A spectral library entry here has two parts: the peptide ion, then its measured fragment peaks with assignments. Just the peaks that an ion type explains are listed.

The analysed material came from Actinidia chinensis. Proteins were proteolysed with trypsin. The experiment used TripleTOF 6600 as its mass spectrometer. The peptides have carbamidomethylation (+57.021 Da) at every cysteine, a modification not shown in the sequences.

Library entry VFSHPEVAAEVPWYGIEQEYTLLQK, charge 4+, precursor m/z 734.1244
102.055 8 immonium E
110.071 6 immonium H
120.081 20 immonium F
136.078 18 immonium Y
147.114 6 y1
159.091 6 immonium W
171.114 6 int(VA)
227.175 6 int(LL)
256.145 12 int(PW-CO)
258.109 7 int(EQ)
284.140 18 int(PW)
388.258 12 y3
504.224 32 int(PWYG)
602.384 24 y5
746.347 18 int(PWYGIE)
765.443 24 y6
867.427 22 b8
894.492 16 y7
920.450 8 b9-H2O
938.470 16 b9
1022.545 27 y8
1067.516 78 b10
1148.570 6 b11-H2O
1151.592 32 y9
1166.584 100 b11
1321.709 6 y11
1408.694 4 y24-H2O++
1449.722 6 b13
1767.890 35 y14
Match confidence: 0.99

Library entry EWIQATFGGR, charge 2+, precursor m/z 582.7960
101.071 9 immonium Q
159.093 11 immonium W
288.132 9 a2
298.118 18 b2-H2O
411.205 11 b3-H2O
436.228 18 y4
537.275 50 y5
539.263 9 b4-H2O
608.318 64 y6
610.291 11 b5-H2O
719.342 14 y7-NH3
736.370 100 y7
849.451 43 y8
Match confidence: 0.99

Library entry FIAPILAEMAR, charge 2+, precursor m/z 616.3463
120.079 11 immonium F
169.097 3 int(AP)
183.149 5 int(PI-CO)
211.143 7 int(PI)
233.165 47 a2
261.157 43 b2
282.179 5 int(IAP)
332.196 15 b3
450.752 35 y8++
486.271 24 y9++
542.334 4 b5
577.278 21 y5
655.422 3 b6
690.358 39 y6
803.443 14 y7
900.497 92 y8
971.535 100 y9
1084.613 3 y10
Match confidence: 0.99

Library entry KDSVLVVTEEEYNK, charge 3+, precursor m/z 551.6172
102.055 2 immonium E
129.103 7 y1-H2O
130.084 3 y1-NH3
136.074 4 immonium Y
147.115 5 y1
199.145 2 int(VV)
203.103 4 int(TE-CO)
226.117 3 b2-H2O
231.099 3 int(TE)
244.130 3 b2
261.156 7 y2
331.162 2 b3
360.138 3 int(TEE)
412.220 2 b4-H2O
413.240 4 b8-NH3++
415.217 2 int(DSVL)
424.222 6 y3
430.231 6 b4
515.317 4 a5
525.305 3 b5-H2O
535.247 4 y4-H2O
543.312 21 b5
614.383 4 a6
624.375 3 b6-H2O
625.362 4 b6-NH3
642.380 100 b6
664.294 4 y5-H2O
682.303 32 y5
741.447 17 b7
793.345 2 y6-H2O
811.348 17 y6
825.480 3 b8-NH3
842.490 2 b8
894.390 4 y7-H2O
895.378 2 y7-NH3
912.396 97 y7
994.440 4 y8-NH3
1011.448 6 y8
Match confidence: 0.99

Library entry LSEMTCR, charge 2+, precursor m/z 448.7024
102.056 2 immonium E
173.127 17 a2
175.119 1 y1
183.112 5 b2-H2O
201.122 19 b2
312.154 11 b3-H2O
330.163 4 b3
335.153 4 y2
339.642 2 y5-H2O++
348.645 4 y5++
392.164 2 y6++
419.179 1 y3-NH3
436.198 22 y3
439.699 13 precursor-H2O++
461.205 2 b4
567.238 33 y4
678.265 3 y5-H2O
696.280 96 y5
765.300 7 y6-H2O
783.312 100 y6
Match confidence: 0.99